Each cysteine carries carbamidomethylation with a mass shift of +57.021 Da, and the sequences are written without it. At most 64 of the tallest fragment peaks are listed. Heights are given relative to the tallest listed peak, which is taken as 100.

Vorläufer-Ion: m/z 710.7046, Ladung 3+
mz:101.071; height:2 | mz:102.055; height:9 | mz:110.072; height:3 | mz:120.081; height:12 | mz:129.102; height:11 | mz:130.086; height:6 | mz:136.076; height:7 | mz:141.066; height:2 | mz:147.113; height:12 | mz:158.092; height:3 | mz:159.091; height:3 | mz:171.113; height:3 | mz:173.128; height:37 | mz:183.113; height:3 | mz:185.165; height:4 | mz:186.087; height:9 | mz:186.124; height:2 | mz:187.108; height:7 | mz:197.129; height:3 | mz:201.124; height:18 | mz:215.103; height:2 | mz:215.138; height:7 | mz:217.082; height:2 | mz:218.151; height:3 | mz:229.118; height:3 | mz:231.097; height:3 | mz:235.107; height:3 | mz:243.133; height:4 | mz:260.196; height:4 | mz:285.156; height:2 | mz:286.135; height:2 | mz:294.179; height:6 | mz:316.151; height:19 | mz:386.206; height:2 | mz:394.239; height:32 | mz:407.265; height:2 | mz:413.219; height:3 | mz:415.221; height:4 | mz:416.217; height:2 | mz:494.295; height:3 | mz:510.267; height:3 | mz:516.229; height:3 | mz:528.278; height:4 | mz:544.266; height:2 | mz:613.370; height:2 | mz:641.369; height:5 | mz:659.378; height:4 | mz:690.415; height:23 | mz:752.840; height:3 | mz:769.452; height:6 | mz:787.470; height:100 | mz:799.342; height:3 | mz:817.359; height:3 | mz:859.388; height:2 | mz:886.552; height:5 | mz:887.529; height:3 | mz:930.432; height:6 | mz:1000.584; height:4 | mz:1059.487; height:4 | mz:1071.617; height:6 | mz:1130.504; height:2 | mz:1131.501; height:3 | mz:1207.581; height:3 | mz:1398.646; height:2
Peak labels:
mz,ion
787.470,y7+
173.128,a2+
394.239,y7++
690.415,y6+
316.151,b3+
201.124,b2+
120.081,imm(F)
147.113,y1+
129.102,y1-H2O+
186.087,internal AN
102.055,imm(E)
187.108,internal VS
215.138,internal LE-CO
130.086,y1-NH3+
769.452,y7-H2O+
930.432,b9+
1071.617,y10+
294.179,internal VPP
641.369,internal PPVSFL
886.552,y8+
528.278,internal PPVSF
415.221,b4+
1059.487,b10+
260.196,y2+
1000.584,y9+
243.133,internal LE
171.113,internal GL
197.129,internal VP
799.342,b8-H2O+
231.097,internal ET
158.092,internal AN-CO
817.359,b8+
235.107,internal SF
494.295,y4+
229.118,internal LD
183.113,b2-H2O+
1131.501,b11+ isotope
1130.504,b11+
217.082,internal TD
544.266,b5+
285.156,internal ANV
215.103,internal DV
407.265,y3+
First choice: SLDVETDGLEANVPPVSFLK
How sure: near certain
Elemental formula: C95H152N22O33; Monoisotopic mass: 2129.0892 Da; Matched intensity: 87%; Backbone bonds with an ion: 15 of 19; From protein: Phosphatidylcholine translocator ABCB4 (ABCB4, P21439); Residues: 680-699

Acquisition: The specimen is from Homo sapiens. The sample: method: Q Exactive, LC-MS/MS. Protein cleavage by trypsin. Fragmentation used: HCD.